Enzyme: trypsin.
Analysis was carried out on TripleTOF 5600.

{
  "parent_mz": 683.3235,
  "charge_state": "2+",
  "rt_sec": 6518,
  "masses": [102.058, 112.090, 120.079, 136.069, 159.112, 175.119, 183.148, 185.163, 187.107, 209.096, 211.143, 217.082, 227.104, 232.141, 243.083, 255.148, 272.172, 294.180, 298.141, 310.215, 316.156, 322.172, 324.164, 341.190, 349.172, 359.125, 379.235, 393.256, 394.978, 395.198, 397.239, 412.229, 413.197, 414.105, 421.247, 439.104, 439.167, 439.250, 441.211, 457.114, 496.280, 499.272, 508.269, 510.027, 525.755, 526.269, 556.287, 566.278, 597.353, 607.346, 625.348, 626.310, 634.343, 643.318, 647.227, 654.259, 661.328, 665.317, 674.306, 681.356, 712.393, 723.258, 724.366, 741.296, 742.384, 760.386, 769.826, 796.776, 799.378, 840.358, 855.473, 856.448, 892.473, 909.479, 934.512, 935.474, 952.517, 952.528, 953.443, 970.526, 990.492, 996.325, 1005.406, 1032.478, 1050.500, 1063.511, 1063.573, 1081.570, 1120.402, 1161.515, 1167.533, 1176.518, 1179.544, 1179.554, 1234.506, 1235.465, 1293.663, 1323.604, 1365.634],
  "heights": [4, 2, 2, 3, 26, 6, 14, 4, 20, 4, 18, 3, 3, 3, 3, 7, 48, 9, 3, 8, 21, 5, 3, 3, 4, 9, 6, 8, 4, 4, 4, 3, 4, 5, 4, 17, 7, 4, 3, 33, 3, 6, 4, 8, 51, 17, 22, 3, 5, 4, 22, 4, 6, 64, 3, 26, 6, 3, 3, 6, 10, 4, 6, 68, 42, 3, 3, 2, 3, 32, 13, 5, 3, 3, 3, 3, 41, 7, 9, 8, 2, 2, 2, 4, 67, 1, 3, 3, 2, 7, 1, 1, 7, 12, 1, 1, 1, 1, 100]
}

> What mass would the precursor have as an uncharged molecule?
Subtract 1.00728 from the m/z and multiply the result by 2: 1364.632 Da.

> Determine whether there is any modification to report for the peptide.
Yes; phosphorylation on S11.

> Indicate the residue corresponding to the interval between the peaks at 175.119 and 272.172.
The gap equals 97.053 and corresponds to proline (P), which has a residue mass of 97.053.

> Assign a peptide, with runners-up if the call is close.
SVEPLVSGSAS(ph)PR
Confidence: confident

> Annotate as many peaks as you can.
ion	m/z
parent	1365.634
y7	741.296
y10	1050.500
y7-H3PO4	643.318
y10(2+)	525.755
y2	272.172
y8-H3PO4	742.384
y10-H3PO4	952.517
y8	840.358
y6	654.259
a2	159.112
b6	625.348
y6-H3PO4	556.287
b3	316.156
b2	187.107
internal PL	211.143
internal PL-CO	183.148
y9-H3PO4	855.473
b7	712.393
y9	953.443
y11	1179.544
y2-NH3	255.148
y3	439.167
y11-H2O	1161.515
parent-H3PO4(2+)	634.343
y1	175.119
b9	856.448
b6-H2O	607.346
b4	413.197
b4-H2O	395.198
y10-H2O	1032.478
b5-H2O	508.269
y4-H3PO4	412.229
b3-H2O	298.141
y3-H3PO4	341.190
parent-H2O(2+)	674.306
y11-H3PO4	1081.570
internal EP	227.104
b10-H2O	909.479

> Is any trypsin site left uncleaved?
Missed sites: 0.

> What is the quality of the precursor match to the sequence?
Against the calculated m/z of 683.3241, the error is -0.9 ppm.